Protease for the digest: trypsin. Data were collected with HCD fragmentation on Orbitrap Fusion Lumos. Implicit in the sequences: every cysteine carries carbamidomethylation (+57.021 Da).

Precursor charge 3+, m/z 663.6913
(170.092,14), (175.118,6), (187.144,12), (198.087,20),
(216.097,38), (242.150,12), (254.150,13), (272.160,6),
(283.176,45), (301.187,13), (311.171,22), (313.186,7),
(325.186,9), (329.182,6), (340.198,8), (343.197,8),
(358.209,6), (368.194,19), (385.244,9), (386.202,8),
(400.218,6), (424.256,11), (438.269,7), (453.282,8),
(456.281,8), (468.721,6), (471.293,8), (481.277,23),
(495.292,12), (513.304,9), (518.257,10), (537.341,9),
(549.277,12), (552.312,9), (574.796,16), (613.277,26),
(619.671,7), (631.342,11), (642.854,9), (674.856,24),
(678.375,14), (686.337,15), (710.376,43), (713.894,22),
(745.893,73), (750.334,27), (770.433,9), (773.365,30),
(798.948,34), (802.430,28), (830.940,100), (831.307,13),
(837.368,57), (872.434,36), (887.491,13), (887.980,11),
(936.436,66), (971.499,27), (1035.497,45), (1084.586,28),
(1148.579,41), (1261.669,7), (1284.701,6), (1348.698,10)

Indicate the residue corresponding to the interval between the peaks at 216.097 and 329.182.
The gap is 113.085, which matches leucine or isoleucine (L/I), residue mass 113.084.

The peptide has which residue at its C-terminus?
R, arginine.

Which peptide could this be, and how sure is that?
1. GGTLGLAASILVVSHGAYM(ox)R, probability 99%

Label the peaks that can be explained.
y1 175.12; b3-H2O 198.09; b3 216.10; internal GLA 242.15; internal GTL-H2O 254.15; internal GTL 272.16; a4 301.19; b4-H2O 311.17; internal GLAA 313.19; b4 329.18; internal LAAS 343.20; a5 358.21; b5-H2O 368.19; internal TLGL 385.24; b5 386.20; y8++ 468.72; b6-H2O 481.28; y9++ 518.26; y5-CH4SO 549.28; b7-H2O 552.31; y10++ 574.80; y5 613.28; y11++ 631.34; y12-CH4SO++ 642.85; y12++ 674.86; y13-CH4SO++ 678.38; y6-CH4SO 686.34; y13++ 710.38; y14-CH4SO++ 713.89; y14++ 745.89; y6 750.33; y15-CH4SO++ 770.43; y7-CH4SO 773.37; y16-CH4SO++ 798.95; y15++ 802.43; y16++ 830.94; y7 837.37; y8-CH4SO 872.43; y17++ 887.49; y8 936.44; y9-CH4SO 971.50; y9 1035.50; y10-CH4SO 1084.59; y10 1148.58; y11 1261.67; y12-CH4SO 1284.70; y12 1348.70

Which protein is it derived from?
Fructose-2,6-bisphosphatase TIGAR (Tigar, Q8BZA9), residues 184 to 203.

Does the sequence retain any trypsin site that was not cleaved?
Zero missed sites.

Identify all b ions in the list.
b3, b4 and b5.

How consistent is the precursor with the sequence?
The m/z should be 663.6911 in theory, so the error is +0.4 ppm.